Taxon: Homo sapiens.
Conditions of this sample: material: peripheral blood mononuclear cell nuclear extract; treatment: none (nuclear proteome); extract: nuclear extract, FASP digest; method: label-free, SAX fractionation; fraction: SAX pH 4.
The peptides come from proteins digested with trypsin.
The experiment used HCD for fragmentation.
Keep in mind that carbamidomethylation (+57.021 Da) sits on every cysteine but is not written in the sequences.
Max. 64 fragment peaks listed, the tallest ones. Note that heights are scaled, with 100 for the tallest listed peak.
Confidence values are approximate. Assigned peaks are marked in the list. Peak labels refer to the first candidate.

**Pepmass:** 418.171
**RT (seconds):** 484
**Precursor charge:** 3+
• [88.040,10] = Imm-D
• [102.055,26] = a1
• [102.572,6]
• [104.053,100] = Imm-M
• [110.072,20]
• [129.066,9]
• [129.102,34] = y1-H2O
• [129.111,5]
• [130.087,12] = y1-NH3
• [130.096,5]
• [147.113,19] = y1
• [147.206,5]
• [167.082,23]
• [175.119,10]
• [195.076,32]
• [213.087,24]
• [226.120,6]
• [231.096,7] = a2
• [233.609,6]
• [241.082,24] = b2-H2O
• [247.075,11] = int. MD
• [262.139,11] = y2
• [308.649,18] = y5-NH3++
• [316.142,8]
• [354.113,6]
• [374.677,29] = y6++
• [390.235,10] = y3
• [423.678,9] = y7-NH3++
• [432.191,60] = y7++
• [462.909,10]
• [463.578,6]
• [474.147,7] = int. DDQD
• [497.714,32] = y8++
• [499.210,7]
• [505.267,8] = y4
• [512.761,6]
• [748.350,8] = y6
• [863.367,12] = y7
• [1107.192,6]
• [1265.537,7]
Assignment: EEMDDQDKDK (99%)
Mods: none; Calculated mass: 1251.4925 Da; Protein: Thyroid hormone receptor-associated protein 3 (THRAP3, Q9Y2W1); Measured neutral mass: 1251.491 Da